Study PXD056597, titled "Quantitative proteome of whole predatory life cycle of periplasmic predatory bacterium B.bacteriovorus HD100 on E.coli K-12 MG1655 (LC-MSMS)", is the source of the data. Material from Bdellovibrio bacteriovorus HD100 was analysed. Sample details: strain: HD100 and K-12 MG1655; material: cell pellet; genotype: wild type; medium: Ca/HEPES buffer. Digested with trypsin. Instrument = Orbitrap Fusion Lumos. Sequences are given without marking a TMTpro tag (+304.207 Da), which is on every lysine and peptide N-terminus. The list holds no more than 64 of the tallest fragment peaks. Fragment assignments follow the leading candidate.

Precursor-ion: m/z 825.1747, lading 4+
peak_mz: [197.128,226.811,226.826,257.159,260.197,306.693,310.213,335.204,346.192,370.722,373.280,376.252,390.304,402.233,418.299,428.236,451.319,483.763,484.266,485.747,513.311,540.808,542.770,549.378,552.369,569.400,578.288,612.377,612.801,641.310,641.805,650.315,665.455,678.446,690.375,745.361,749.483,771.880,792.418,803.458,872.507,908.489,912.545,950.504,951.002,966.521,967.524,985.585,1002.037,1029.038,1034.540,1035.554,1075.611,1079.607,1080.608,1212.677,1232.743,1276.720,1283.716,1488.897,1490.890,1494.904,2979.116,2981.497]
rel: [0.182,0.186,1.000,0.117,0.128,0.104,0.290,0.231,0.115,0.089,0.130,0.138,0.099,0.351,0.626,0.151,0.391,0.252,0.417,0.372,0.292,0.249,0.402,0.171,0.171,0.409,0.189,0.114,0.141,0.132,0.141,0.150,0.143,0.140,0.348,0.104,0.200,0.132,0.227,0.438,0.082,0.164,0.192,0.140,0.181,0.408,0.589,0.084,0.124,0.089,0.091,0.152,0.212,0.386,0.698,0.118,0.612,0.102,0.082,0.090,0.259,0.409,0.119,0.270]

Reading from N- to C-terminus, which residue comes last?
That is lysine (K).

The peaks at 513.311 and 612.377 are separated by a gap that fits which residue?
A residue mass of 99.068, that of valine (V), matches the observed gap of 99.066.

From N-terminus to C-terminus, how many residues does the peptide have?
It has 26 residues.

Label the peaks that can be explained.
451.319 y(1); 678.446 y(3); 749.483 y(4); 912.545 y(5); 1075.611 y(6); 1212.677 y(7); 1283.716 y(8); 950.504 y(14)++; 376.252 b(1); 513.311 b(2); 257.159 b(2)++; 612.377 b(3); 306.693 b(3)++; 335.204 b(4)++; 370.722 b(5)++; 428.236 b(6)++; 485.747 b(7)++; 542.770 b(8)++; 578.288 b(9)++; 650.315 b(11)++; 771.880 b(14)++; 612.801 b(10)-H2O++; 641.310 b(11)-H2O++; 641.805 b(11)-NH3++; 951.002 y(14)++ isotope

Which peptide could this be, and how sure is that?
AHVGADDNASGVSGVMELAHYYANLK
Certainty: 98%
Next best: nothing close

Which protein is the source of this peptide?
Component of the Tol biopolymer transport system (Bd2053, Q6MLF8), residues 694 to 719.

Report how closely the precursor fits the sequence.
Theoretical m/z 825.1759; mass error -1.5 ppm.

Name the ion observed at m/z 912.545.
m/z 912.545 is identified as y(5), representing the last 5 residues (YANLK), charge 1+.

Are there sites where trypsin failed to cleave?
None.